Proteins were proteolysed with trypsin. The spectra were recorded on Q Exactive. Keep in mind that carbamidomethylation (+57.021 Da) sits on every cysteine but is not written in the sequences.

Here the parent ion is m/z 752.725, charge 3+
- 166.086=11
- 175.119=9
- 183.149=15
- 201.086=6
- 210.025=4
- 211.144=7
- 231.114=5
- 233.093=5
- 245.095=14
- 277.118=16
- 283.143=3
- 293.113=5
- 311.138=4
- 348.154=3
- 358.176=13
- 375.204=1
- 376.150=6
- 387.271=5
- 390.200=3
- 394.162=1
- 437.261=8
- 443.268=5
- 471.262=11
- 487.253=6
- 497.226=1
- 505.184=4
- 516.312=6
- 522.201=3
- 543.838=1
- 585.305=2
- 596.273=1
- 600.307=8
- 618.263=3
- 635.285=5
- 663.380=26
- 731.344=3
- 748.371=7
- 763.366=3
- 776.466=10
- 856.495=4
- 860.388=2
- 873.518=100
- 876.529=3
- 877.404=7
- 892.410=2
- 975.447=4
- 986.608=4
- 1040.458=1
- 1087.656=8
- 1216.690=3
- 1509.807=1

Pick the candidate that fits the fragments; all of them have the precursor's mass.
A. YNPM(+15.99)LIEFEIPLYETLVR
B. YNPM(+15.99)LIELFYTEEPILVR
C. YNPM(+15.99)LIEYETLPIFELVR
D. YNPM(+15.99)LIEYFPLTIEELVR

C, i.e. YNPM(+15.99)LIEYETLPIFELVR. The matched b and y ions number 6 for A, 6 for B, 14 for C and 9 for D.

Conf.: almost certain
Peaks accounted for: 175.12 -> y1 +R; 387.27 -> y3 +LV; 516.31 -> y4 +E; 663.38 -> y5 +F; 776.47 -> y6 +I; 873.52 -> y7 +P; 437.26 -> y7^2; 986.61 -> y8 +L; 1087.66 -> y9 +T; 1216.69 -> y10 +E; 522.20 -> b4; 635.29 -> b5 +L; 748.37 -> b6 +I; 877.40 -> b7 +E; 856.50 -> y7-NH3; 618.26 -> b5-NH3; 731.34 -> b6-NH3; 860.39 -> b7-NH3; 183.15 -> internal LP-CO; 211.14 -> internal LP; 245.10 -> internal PM(+15.99); 277.12 -> internal FE; 293.11 -> internal EY; 358.18 -> internal PM(+15.99)L; 376.15 -> internal YET-H2O; 390.20 -> internal IFE; 394.16 -> internal YET; 471.26 -> internal PM(+15.99)LI; 487.25 -> internal PIFE; 600.31 -> internal PM(+15.99)LIE; 763.37 -> internal PM(+15.99)LIEY